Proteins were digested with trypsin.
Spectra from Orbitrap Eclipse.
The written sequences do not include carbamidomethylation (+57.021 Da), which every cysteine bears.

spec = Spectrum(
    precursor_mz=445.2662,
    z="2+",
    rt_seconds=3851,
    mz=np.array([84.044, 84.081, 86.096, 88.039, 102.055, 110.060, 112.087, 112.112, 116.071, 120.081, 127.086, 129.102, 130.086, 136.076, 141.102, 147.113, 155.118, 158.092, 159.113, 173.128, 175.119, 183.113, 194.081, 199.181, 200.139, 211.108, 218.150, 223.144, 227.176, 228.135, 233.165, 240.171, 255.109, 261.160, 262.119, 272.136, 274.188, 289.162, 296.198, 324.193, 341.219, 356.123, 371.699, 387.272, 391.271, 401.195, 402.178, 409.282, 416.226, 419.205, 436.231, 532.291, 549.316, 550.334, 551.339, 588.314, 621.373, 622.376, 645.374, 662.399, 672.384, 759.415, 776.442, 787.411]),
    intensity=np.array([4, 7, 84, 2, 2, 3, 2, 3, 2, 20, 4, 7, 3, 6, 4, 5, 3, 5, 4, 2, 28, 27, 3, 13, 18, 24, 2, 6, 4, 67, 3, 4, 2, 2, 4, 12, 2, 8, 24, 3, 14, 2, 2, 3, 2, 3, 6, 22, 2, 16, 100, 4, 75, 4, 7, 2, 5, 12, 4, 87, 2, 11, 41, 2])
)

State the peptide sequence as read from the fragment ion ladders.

Neutral precursor mass: 888.518 Da, from m/z 445.2662 at charge 2+.

y ions in order from the C-terminus, measured from water plus a proton (19.018):
y1 175.119: +156.101 = R
y2 289.162: +114.043 = N
y3 436.231: +147.069 = F
y4 549.316: +113.085 = L/I
y5 662.399: +113.083 = L/I
y6 776.442: +114.043 = N
From the last y ion to the intact peptide (MH+): 113.08 = L/I

b series | from N-terminus | start H+ (1.007):
b2 228.135: +227.128 = perhaps A + R, or L/I + N, or Q + V (order unknown)
b3 341.219: +113.084 = L/I

Assigned peptide LNLIFNR, theoretical mass 888.518 Da. Note that the steps do not separate L from I.

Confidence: high, 99%
Assigned peaks: 86.096 -> immonium L/I | 112.087 -> immonium R-NH3 | 120.081 -> immonium F | 158.092 -> y1-NH3 | 175.119 -> y1 | 199.181 -> internal LI-CO | 200.139 -> a2 | 211.108 -> b2-NH3 | 227.176 -> internal LI | 228.135 -> b2 | 233.165 -> internal IF-CO | 261.160 -> internal IF | 262.119 -> internal FN | 272.136 -> y2-NH3 | 289.162 -> y2 | 324.193 -> b3-NH3 | 341.219 -> b3 | 419.205 -> y3-NH3 | 436.231 -> y3 | 532.291 -> y4-NH3 | 549.316 -> y4 | 645.374 -> y5-NH3 | 662.399 -> y5 | 759.415 -> y6-NH3 | 776.442 -> y6